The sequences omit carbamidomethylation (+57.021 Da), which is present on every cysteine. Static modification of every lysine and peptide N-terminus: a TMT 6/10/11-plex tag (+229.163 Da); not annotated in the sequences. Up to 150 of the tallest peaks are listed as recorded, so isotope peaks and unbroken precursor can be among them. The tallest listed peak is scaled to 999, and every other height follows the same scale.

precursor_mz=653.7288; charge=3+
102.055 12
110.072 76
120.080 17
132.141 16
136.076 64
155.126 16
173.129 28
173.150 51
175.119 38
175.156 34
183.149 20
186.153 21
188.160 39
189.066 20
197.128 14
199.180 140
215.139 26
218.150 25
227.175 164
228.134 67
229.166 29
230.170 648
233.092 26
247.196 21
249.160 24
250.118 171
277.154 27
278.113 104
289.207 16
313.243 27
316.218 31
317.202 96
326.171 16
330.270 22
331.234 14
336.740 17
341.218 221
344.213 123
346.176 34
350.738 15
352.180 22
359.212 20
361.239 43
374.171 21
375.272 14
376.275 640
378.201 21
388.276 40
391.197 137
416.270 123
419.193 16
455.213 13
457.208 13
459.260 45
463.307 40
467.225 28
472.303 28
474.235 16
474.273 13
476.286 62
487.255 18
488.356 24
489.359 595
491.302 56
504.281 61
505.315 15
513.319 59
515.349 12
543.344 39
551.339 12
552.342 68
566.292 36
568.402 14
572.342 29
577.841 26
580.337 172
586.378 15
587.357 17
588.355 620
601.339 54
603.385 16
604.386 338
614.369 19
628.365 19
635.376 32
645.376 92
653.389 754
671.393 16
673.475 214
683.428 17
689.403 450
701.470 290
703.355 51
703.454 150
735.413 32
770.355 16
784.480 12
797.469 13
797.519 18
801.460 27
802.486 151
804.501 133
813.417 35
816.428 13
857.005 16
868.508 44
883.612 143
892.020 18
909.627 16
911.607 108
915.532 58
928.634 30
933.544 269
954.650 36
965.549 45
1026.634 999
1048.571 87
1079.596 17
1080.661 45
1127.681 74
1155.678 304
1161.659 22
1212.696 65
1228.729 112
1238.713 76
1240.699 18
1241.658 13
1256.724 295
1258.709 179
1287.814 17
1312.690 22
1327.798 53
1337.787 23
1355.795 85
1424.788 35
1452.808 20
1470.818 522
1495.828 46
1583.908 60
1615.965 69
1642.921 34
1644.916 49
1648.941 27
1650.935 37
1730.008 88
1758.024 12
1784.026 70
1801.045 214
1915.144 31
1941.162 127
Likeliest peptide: NKPLDETVDLK
Confidence: 99%
Modifications: only the fixed ones
Precursor mass error: -0.6 ppm
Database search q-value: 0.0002
Observed mass: 1958.165 Da
Identified fragments:
1026.634  b5
230.170  cleaved tag
376.275  y1
489.359  y2
1470.818  b9
604.386  y3
1155.678  b6
1256.724  b7
701.470  b2
933.544  y6
673.475  a2
1258.709  y9
703.454  y4
883.612  a4
804.501  y5
344.213  b1
1228.729  a7
911.607  b4
1048.571  y7
1355.795  b8
1238.713  b7-H2O
1127.681  a6
1615.965  y10
1583.908  b10
915.532  y6-H2O
1327.798  a8
316.218  a1
1337.787  b8-H2O
1161.659  y8
1452.808  b9-H2O
1240.699  y9-H2O
587.357  y3-NH3
683.428  KPLD internal
326.171  PLD internal
586.378  y3-H2O
568.402  KPL internal
455.213  PLDE internal
102.055  immonium E

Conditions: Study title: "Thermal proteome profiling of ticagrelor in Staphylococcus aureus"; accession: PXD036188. The sample is from Staphylococcus aureus. Recorded for this sample: tmt mix: ticagrelor doses and temperatures (2D thermal proteome profiling). Protease for the digest: trypsin. What were the spectra measured on? Q Exactive.